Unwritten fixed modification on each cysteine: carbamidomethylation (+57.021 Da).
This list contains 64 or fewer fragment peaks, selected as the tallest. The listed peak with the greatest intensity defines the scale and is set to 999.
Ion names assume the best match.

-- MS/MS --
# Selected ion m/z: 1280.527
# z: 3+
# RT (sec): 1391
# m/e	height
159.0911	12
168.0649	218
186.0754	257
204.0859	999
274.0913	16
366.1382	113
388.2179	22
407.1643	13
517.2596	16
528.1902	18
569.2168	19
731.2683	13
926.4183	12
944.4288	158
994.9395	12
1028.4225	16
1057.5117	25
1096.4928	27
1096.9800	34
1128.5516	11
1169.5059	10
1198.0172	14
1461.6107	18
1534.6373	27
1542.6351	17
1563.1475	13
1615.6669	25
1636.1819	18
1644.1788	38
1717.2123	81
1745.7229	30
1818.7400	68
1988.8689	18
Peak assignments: 388.2179 (y4), 517.2596 (y5 +E), 944.4288 (y9), 1057.5117 (y10 +L), 1128.5516 (y11 +A), 926.4183 (y9-H2O), 1028.4225 (b9-NH3), 168.0649 (ox HexNAc-2H2O), 186.0754 (ox HexNAc-H2O), 204.0859 (ox HexNAc), 366.1382 (ox HexHexNAc), 528.1902 (ox Hex2HexNAc), 994.9395 (Y0++), 1169.5059 (Y1+Fuc++), 1198.0172 (Y2++), 1988.8689 (Y0), 159.0911 (immonium W)
Proposed peptide: WN[Glycan:HexNAc6Hex3Fuc1]NTGCQALPSQDEGPSK
Certainty: probable
Alternatives: nothing close
Mods: an N-glycan of composition HexNAc6Hex3Fuc1 on N2
Share of listed intensity explained: 81%
Bond coverage: 5 of 17
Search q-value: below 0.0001
Observed mass: 3838.559 Da
Residues whose order the peaks leave open: W1-Q7, P10-D13, G15-K18

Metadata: Digestion enzyme: trypsin. The technique used to fragment the peptides was HCD.